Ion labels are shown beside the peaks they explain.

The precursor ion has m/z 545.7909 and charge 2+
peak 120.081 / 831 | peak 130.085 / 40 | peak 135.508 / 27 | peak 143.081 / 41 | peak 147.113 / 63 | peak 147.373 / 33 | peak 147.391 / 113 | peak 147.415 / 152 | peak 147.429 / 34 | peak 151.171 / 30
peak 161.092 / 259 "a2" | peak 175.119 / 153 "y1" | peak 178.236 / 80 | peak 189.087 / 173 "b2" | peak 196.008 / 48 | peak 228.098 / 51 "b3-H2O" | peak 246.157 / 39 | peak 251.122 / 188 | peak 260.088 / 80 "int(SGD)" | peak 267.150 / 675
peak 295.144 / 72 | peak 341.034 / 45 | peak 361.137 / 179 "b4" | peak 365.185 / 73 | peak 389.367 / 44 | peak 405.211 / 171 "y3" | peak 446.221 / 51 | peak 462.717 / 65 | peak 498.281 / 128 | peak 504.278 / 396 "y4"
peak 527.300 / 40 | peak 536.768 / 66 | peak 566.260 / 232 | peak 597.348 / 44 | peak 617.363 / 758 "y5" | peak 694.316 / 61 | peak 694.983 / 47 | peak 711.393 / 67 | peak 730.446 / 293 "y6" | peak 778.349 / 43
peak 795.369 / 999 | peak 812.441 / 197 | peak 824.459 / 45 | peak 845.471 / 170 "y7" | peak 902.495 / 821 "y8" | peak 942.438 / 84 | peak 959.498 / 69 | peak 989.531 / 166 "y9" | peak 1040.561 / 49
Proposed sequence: TSGDIIVTER
Estimated confidence: 0.99
Mods: none
Explained intensity: 43%
Backbone bonds with an ion: 8 of 9
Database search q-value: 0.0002
Neutral mass: 1089.567 Da
Residues the ladder does not order: T8-E9

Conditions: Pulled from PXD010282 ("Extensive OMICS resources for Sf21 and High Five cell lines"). Species listed for the study: Spodoptera frugiperda and Trichoplusia ni. Sample details: strain: High Five; material: cells; extract: tryptic peptides, high pH reversed-phase prefractionated; method: MaxQuant Andromeda peak list, HCD FTMS. Digestion enzyme: trypsin. Fragments with a clear isotope pattern were recalculated as singly charged ions.